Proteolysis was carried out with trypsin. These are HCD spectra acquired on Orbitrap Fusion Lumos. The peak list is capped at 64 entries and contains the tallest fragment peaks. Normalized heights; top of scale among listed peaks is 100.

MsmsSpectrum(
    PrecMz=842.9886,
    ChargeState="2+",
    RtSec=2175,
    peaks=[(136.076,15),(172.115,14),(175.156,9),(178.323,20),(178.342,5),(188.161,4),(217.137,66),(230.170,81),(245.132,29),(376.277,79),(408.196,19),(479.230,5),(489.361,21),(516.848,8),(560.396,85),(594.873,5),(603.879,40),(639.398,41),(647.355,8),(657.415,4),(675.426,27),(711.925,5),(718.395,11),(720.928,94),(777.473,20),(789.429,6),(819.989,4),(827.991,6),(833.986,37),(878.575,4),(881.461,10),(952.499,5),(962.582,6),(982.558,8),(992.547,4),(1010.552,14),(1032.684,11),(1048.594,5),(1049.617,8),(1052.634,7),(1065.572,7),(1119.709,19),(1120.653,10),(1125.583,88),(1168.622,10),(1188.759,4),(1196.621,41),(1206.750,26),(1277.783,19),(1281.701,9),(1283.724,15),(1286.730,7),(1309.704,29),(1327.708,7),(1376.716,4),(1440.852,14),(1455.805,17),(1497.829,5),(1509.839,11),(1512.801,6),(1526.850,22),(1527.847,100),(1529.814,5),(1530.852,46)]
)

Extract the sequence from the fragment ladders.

The precursor has m/z 842.9886 and charge 2+, which gives a neutral mass of 1683.963 Da.

Here is the y series, read from the C-terminus and starting from water plus a proton (19.018):
y1 376.277: +357.259 = K(+229.16)
y2 489.361: +113.084 = L/I
y3 560.396: +71.035 = A
y4 675.426: +115.030 = D
y5 1032.684: +357.258 = K(+229.16)
y6 1119.709: +87.025 = S
y7 1206.750: +87.041 = S
y8 1277.783: +71.033 = A
y9 1440.852: +163.069 = Y
The last y ion falls 244.12 short of MH+, which corresponds to a gap that fits F + P, or L/I + M (order open)

Beginning at a proton (1.007), read the b ions from the N-terminus:
b2 245.132: +244.125 = a gap that fits F + P, or L/I + M (order open)
b3 408.196: +163.064 = Y
b4 479.230: +71.034 = A
b? 1010.552: +531.322 = a gap, not read here
b? 1125.583: +115.031 = D
b? 1196.621: +71.038 = A
b? 1309.704: +113.083 = L/I
Gap between the last b ion and the whole peptide (MH+, less water): 357.26 = K(+229.16)

These singly charged ions give only part of the sequence: (244.125 Da)YASSK[TMT6plex]DALK[TMT6plex]. L stands for leucine or isoleucine, which have the same mass.

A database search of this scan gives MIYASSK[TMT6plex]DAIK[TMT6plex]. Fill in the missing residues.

- MI: calculated 244.125, observed 244.125
The peptide's calculated mass is 1683.964 Da.

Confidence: confident
Matched peaks: immonium Y = 136.076, a2+ = 217.137, intact tag = 230.170, b2+ = 245.132, y1+ = 376.277, b3+ = 408.196, b4+ = 479.230, y2+ = 489.361, y5++ = 516.848, y3+ = 560.396, y7-H2O++ = 594.873, y7++ = 603.879, y8++ = 639.398, internal SSK[TMT6plex]D = 647.355, y4-H2O+ = 657.415, y4+ = 675.426, y9-H2O++ = 711.925, y9++ = 720.928, y10++ = 777.473, parent-H2O++ = 833.986, a7+ = 982.558, b7-H2O+ = 992.547, b7+ = 1010.552, y5+ = 1032.684, y6+ = 1119.709, b8+ = 1125.583, a9+ = 1168.622, b9+ = 1196.621, y7+ = 1206.750, y8+ = 1277.783, b10+ = 1309.704, y9+ = 1440.852